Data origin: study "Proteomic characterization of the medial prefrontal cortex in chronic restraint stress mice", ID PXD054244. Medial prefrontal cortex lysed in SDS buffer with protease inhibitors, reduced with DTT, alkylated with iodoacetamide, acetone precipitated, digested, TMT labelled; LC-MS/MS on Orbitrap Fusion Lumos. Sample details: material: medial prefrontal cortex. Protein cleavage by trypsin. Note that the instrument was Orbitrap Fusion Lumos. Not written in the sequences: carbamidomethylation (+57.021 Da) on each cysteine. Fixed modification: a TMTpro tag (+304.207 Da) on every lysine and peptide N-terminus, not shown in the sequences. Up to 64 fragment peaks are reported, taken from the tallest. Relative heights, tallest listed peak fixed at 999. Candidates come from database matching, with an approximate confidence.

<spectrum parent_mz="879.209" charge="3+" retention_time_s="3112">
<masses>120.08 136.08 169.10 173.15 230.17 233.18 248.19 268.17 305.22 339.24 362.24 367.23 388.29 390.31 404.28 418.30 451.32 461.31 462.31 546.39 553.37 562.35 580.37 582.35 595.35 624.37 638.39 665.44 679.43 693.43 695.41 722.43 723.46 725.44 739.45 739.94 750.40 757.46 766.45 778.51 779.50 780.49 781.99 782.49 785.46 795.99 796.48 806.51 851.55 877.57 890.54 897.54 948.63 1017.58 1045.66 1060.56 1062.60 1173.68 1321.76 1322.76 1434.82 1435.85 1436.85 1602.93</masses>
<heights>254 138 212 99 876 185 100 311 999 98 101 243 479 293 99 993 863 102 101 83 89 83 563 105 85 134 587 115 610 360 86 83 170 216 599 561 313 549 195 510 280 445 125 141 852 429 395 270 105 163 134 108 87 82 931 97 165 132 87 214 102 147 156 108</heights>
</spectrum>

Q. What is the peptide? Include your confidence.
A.
1. LYGFPYKIPAVVVEK, almost certain, 99%

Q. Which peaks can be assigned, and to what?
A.
ion	m/z
cleaved tag	305.22
b1	418.30
y7	1045.66
y1	451.32
b4	785.46
y3	679.43
b7^2+	739.45
b3	638.39
y2	580.37
a4	757.46
y4	778.51
b8^2+	795.99
int(PYK)	693.43
int(PAV)	268.17
a1	390.31
int(PYKI)	806.51
immonium F	120.08
int(PAVV)	367.23
int(PA)	169.10
y5	877.57
immonium Y	136.08
a2	553.37
int(PAVVVE)	595.35
int(KI)	546.39
y2-H2O	562.35

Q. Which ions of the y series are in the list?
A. y1, y2, y3, y4, y5 and y7.

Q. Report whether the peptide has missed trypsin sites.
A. Yes; the enzyme missed 1, after K7.

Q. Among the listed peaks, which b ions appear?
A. b1, b3, b4, b7 and b8.

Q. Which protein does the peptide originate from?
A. Cytoplasmic dynein 1 light intermediate chain 1 (Dync1li1, Q8R1Q8), residues 304 to 318.